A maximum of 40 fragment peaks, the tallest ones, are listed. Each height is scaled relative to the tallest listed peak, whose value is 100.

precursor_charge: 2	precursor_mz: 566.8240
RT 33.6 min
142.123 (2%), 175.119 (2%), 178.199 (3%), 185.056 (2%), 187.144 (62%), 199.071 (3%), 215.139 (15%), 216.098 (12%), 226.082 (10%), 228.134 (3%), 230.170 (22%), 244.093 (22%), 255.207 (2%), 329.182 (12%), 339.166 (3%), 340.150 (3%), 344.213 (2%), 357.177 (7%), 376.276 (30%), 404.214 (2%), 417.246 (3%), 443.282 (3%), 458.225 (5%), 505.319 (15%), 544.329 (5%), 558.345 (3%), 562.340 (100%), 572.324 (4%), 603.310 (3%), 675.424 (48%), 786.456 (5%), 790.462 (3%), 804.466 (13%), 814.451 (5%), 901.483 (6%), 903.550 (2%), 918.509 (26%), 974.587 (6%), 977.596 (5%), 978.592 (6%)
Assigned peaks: y1 +K(tmt) (376.276); y2 +E (505.319); y3 +G (562.340); y4 +L (675.424); y5 +E (804.466); y6 +N (918.509); b2 +TI (215.139); b3 +N (329.182); b4 +E (458.225); y3-H2O (544.329); y5-H2O (786.456); y6-NH3 (901.483); a2 (187.144); int. NE-CO (216.098); int. NE-H2O (226.082); int. IN (228.134); int. NE (244.093); int. INE-H2O (339.166); int. INE (357.177); cleaved tag (230.170)
Leading candidate: TINELGEK(tmt)
P(correct): 99%
Not ruled out: n/a
Explained intensity: 86%
Source protein: Dihydrolipoyllysine-residue succinyltransferase component of 2-oxoglutarate dehydrogenase complex, mitochondrial (Dlst, Q9D2G2)
Location: 347-354
Protein's organism: Mus musculus
Precursor neutral mass: 1131.633 Da
Order taken from the database: T1-I2

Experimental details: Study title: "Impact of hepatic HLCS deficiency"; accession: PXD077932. Sample from Mus musculus. Recorded for this sample: run type: fraction series; material: liver; genotype: Hlcs floxed; time: 24 h fasted; tmt mix: eGFP-injected control and iCre-injected Hlcs liver knockout; fraction: 8. The protease here was trypsin. The fragmentation method was HCD, and the measurements were made on Orbitrap Fusion Lumos.